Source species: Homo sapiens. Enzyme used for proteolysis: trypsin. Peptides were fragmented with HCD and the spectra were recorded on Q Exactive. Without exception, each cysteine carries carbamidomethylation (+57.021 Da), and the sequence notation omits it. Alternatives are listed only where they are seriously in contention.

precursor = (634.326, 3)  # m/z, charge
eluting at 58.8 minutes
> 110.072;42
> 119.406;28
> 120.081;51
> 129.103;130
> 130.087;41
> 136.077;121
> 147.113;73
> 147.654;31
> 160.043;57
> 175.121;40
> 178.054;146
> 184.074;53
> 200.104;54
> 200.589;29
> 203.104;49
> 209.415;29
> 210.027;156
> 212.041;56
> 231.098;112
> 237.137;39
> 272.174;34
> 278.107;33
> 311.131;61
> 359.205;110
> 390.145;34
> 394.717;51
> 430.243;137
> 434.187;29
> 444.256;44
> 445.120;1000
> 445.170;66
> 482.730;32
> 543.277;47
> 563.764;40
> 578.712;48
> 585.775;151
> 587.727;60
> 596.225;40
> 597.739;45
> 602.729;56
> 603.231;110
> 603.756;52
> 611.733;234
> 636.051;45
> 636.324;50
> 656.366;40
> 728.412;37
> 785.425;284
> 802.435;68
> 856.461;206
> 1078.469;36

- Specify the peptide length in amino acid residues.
  Residues: 18.

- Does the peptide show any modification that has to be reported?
  No, there is none to report.

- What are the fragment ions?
  y_1+ 175.12 | y_2+ 272.17 | y_3+ 359.21 | y_4+ 430.24 | y_7+ 728.41 | y_8+ 785.43 | y_9+ 856.46 | b_2+ 231.10 | b_5+ 543.28 | b_6+ 656.37 | a_2+ 203.10 | internal-CTQ 390.15

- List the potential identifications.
  TEAQLLCTQAGGQLASPR
Match confidence: confident

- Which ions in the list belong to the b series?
  b2, b5 and b6.

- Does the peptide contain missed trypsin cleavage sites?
  No site was missed.

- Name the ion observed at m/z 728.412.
  At m/z 728.412: y_7+, corresponding to the last 7 residues (GQLASPR), charge 1+.